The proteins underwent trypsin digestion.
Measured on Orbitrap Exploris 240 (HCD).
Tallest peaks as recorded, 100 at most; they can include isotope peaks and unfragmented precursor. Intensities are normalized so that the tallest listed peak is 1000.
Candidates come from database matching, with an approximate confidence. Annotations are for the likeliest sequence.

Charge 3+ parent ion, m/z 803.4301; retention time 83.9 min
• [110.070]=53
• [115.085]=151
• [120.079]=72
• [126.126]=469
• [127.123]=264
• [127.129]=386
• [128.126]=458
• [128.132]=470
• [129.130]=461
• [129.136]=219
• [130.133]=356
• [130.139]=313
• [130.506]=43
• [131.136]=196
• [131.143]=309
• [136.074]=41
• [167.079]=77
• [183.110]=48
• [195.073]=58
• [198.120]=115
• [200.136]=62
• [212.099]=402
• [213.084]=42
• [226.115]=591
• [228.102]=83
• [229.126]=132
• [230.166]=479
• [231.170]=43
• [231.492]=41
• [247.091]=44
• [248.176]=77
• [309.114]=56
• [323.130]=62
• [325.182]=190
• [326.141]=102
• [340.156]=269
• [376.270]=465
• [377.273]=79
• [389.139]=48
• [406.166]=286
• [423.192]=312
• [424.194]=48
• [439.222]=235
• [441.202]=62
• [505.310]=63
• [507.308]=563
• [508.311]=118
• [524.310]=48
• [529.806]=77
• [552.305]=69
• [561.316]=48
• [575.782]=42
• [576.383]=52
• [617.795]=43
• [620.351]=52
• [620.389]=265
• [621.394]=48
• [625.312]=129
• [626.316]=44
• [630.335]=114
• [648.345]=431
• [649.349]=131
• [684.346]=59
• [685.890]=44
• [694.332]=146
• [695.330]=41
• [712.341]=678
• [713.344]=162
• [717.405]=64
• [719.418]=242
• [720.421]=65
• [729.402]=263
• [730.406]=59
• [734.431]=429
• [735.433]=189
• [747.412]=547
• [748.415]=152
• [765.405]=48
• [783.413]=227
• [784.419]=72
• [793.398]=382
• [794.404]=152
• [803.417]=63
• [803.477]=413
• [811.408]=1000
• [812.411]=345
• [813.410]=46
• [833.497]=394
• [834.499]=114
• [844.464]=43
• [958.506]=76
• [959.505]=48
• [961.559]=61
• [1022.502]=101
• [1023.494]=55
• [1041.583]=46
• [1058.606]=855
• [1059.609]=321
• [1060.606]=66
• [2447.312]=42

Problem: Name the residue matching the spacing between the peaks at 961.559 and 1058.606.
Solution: Here the gap is 97.047, a match for proline (P) with its residue mass of 97.053.

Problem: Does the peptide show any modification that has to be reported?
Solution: Yes, list a TMT 6/10/11-plex tag on the N-terminus, oxidation on M1 and a TMT 6/10/11-plex tag on K17.

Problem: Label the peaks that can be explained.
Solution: y1 376.270, y2 507.308, y3 620.389, y4 734.431, y5 833.497, y6 961.559, y7 1058.606, y7^2 529.806, b3 625.312, b4 712.341, b5 811.408, b7 1022.502, y4-NH3 717.405, y7-NH3 1041.583, b3-CH4SO 561.316, b4-CH4SO 648.345, b4-H2O 694.332, b5-CH4SO 747.412, b5-H2O 793.398, b6-CH4SO 844.464, b7-CH4SO 958.506, a4 684.346, a5 783.413, internal PQ-CO 198.120, internal PN 212.099, internal PQ 226.115, internal VPQ 325.182, internal PNQ 340.156, internal VPNQ 439.222, internal PNQT 441.202, internal PQVNI 552.305, imm. F 120.079, intact tag 230.166, reporter 126.126, reporter 127.123, reporter 127.129, reporter 128.126, reporter 128.132, reporter 129.130, reporter 129.136, reporter 130.133, reporter 130.139, reporter 131.136, reporter 131.143, intact tag iso1 231.170, y1 iso1 377.273, y2 iso1 508.311, y3 iso1 621.394, b3 iso1 626.316, b4-CH4SO iso1 649.349, b4-H2O iso1 695.330, b4 iso1 713.344, y4 iso1 735.433, b5-CH4SO iso1 748.415, a5 iso1 784.419, b5-H2O iso1 794.404, b5 iso1 812.411, b5 iso2 813.410, y5 iso1 834.499, b7-CH4SO iso1 959.505, y7 iso1 1059.609, y7 iso2 1060.606

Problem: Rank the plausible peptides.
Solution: (tmt)-M(ox)TFSVPNQTVPQVNIMK(tmt) (confidence 0.99)

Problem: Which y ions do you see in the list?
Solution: y1, y2, y3, y4, y5, y6 and y7.

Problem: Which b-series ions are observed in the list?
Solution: b3, b4, b5 and b7.

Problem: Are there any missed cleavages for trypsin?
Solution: None.